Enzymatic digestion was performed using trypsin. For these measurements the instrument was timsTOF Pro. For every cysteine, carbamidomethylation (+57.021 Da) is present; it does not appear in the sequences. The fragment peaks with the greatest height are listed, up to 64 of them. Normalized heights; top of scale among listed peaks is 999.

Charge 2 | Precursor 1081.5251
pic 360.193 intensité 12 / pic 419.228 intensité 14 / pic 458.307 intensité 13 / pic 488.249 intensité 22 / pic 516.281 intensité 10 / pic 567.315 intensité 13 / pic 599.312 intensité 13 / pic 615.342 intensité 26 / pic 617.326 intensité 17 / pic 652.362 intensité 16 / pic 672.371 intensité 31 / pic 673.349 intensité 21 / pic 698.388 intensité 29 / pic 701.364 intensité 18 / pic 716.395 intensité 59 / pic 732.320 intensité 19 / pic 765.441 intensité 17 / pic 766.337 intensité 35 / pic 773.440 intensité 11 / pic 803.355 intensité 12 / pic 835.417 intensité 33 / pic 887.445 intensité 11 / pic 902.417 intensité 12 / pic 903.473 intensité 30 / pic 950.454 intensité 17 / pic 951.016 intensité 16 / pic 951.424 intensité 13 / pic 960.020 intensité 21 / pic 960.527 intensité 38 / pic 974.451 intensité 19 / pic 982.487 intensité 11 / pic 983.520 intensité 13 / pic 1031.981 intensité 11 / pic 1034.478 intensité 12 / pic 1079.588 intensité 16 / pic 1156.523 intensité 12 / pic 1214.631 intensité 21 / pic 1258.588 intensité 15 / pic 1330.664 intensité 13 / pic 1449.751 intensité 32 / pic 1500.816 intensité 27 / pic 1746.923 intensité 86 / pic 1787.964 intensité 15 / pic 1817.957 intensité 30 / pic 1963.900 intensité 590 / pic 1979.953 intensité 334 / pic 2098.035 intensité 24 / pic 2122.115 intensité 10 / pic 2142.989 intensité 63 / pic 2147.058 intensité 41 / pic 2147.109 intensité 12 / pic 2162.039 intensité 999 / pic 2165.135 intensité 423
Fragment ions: 617.326 y5; 1963.900 y18; 1031.981 y19^2 +V; 652.362 b7; 765.441 b8 +I; 599.312 y5-18; 2162.039 precursor
Proposed peptides:
  VVPGADLIENGFDAM[Oxidation]AEELR | probable
Elemental formula: C93H148N24O33S
Mass error: -0.2 ppm
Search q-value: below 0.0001
From protein: Complement component C6 (CO6, C0H9G0)
Position in protein: 186-205
Neutral mass: 2161.036 Da
Residues whose order the peaks leave open: P3-L7, E9-M15, A16-R20